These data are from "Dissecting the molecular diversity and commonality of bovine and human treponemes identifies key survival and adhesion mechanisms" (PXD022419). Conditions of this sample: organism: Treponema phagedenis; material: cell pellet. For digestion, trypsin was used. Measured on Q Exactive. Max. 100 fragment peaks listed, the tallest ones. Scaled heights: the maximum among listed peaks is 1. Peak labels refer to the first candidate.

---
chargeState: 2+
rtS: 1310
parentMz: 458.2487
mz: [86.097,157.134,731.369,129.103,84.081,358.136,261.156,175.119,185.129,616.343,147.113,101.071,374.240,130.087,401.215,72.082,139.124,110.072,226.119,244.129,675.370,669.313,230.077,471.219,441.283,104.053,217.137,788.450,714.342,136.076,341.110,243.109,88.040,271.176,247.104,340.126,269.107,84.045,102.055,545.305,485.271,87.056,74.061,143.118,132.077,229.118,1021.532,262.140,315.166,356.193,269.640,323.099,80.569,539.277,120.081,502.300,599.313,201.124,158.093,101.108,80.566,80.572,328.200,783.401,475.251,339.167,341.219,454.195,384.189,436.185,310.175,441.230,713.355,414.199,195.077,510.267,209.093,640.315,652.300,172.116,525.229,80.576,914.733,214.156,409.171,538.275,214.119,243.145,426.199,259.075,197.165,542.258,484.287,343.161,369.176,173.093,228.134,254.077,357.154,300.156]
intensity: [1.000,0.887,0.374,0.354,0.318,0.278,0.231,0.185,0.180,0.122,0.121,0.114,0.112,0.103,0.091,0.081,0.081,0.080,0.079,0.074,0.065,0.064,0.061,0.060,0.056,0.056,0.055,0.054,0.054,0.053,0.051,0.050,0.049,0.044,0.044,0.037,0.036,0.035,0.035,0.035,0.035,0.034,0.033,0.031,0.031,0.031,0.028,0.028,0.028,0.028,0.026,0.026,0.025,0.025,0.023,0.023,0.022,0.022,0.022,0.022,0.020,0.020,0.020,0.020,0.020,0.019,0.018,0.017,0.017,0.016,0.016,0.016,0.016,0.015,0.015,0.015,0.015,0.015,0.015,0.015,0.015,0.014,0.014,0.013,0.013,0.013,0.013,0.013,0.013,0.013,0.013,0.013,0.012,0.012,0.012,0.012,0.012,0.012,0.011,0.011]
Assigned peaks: y1 at 147.113, y2 at 261.156, y3 at 374.240, y4 at 502.300, y5 at 616.343, y6 at 731.369, b2 at 185.129, b3 at 300.156, b4 at 414.199, b5 at 542.258, y1-H2O at 129.103, y1-NH3 at 130.087, y2-H2O at 243.145, y2-NH3 at 244.129, y4-H2O at 484.287, y4-NH3 at 485.271, y5-NH3 at 599.313, y6-NH3 at 714.342, b5-NH3 at 525.229, a2 at 157.134, internal-LN[+0.9840]-CO at 201.124, internal-IN at 228.134, internal-LN[+0.9840] at 229.118, internal-N[+0.9840]N at 230.077, internal-NQ at 243.109, internal-LN[+0.9840]N at 343.161, internal-NQI at 356.193, internal-N[+0.9840]NQ at 358.136, internal-LN[+0.9840]NQ at 471.219, Q-NH3 immonium at 84.045, K-NH3 immonium at 84.081, L/I immonium at 86.097, N immonium at 87.056, Q immonium at 101.071, K immonium at 101.108
Candidate peptides:
1) ALN[+0.9840]NQINK (confidence 99%)
Modifications: deamidation on N3 | Elemental formula: C38H66N12O14 | Precursor error: +0.8 ppm | Share of listed intensity explained: 69% | Cleavages seen: 6 of 7 | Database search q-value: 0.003 | Source protein: Ferritin (ftnA, A0A0B7GY71) | Measured neutral mass: 914.483 Da